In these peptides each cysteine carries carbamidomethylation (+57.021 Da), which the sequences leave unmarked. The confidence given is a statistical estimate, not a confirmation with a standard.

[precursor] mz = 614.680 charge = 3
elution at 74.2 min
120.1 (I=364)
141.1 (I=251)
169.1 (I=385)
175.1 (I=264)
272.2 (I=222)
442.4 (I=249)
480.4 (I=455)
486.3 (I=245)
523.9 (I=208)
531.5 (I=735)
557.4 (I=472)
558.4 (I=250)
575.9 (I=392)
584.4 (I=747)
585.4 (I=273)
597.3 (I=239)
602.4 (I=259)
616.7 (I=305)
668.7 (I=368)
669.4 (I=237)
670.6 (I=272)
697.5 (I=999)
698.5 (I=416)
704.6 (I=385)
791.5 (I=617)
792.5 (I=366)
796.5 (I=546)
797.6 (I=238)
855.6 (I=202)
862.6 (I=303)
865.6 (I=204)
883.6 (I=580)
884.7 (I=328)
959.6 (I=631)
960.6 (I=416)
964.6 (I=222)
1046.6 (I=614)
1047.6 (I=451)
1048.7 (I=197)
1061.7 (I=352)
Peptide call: RALENLVSPASFALTPR (prob. 99%)
Chemical formula: C82H136N24O24
Calculated monoisotopic mass: 1841.0159 Da
Explained intensity: 71%
Cleavages seen: 11 of 16
Taxon: Toxoplasma gondii
Stretches of unproven order: R1-N5, L14-T15
Matched peaks: {"immonium F": 120.1, "y1": 175.1, "y2": 272.2, "b8++": 442.4, "y9++": 480.4, "y4": 486.3, "y10++": 523.9, "y5": 557.4, "b5": 584.4, "b5 isotope": 585.4, "b6": 697.5, "b6 isotope": 698.5, "y6": 704.6, "y7": 791.5, "y7 isotope": 792.5, "b7": 796.5, "b7 isotope": 797.6, "a8": 855.6, "y8": 862.6, "b8-H2O": 865.6, "b8": 883.6, "b8 isotope": 884.7, "y9": 959.6, "y9 isotope": 960.6, "y10": 1046.6, "y10 isotope": 1047.6}

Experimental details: The biological material was derived from Toxoplasma gondii. Digested with trypsin. Run on Orbitrap Eclipse. Low-resolution MS/MS; allow 0.5 m/z on fragment masses.